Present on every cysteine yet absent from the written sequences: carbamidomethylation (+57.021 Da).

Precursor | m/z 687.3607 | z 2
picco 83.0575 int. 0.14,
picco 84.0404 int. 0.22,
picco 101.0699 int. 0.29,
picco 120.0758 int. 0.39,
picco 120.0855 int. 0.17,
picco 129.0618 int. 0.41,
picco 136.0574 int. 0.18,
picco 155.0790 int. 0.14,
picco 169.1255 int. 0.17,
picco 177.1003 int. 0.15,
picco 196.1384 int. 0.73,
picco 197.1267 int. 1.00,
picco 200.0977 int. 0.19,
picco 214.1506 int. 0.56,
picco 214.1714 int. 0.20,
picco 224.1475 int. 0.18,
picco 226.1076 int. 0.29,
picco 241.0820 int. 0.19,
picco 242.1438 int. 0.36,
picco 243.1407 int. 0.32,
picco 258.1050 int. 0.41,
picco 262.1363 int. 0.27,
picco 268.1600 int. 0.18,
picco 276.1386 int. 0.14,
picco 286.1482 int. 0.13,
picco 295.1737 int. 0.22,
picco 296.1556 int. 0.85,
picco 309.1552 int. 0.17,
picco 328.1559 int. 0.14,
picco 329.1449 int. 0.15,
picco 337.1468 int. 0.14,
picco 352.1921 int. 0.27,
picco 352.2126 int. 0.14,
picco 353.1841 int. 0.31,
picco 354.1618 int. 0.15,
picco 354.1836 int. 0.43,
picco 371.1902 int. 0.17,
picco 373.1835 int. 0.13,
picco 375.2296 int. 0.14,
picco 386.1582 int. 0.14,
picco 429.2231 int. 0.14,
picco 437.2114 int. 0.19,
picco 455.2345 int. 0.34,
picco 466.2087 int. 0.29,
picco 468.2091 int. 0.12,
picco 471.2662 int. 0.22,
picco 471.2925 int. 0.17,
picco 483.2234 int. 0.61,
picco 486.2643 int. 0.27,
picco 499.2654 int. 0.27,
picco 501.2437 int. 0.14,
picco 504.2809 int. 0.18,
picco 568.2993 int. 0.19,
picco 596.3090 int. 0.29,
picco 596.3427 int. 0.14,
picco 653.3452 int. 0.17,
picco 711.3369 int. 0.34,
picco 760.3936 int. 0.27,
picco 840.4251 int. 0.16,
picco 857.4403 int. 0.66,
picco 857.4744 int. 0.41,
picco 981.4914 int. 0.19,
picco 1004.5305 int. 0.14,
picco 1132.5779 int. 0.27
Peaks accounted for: 262.1363 (y2 +DK); 375.2296 (y3 +I); 760.3936 (y7); 857.4403 (y8 +P); 429.2231 (y8²⁺); 1004.5305 (y9 +F); 1132.5779 (y11 +AG); 486.2643 (y4-H2O); 840.4251 (y8-NH3); 295.1737 (b3-H2O); 296.1556 (b3-NH3); 352.1921 (b4-H2O); 353.1841 (b4-NH3); 499.2654 (b5-H2O); 596.3090 (b6-H2O); 653.3452 (b7-H2O); 981.4914 (b10-H2O); 101.0699 (a1); 276.1386 (int AGF); 483.2234 (int PGAQE)
Match: QIAGFPGAQEIDK [good, 90%]
Mods: none | Calculated monoisotopic mass: 1372.6987 Da | Mass error: +5.9 ppm | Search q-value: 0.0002 | Precursor neutral mass: 1372.707 Da | Order not fixed by the main ion series: Q1-I2, A3-G4, G7-E10, D12-K13

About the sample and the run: Source organism: Klebsiella pneumoniae. Proteins were subjected to digestion with trypsin. Instrument used: TripleTOF 5600.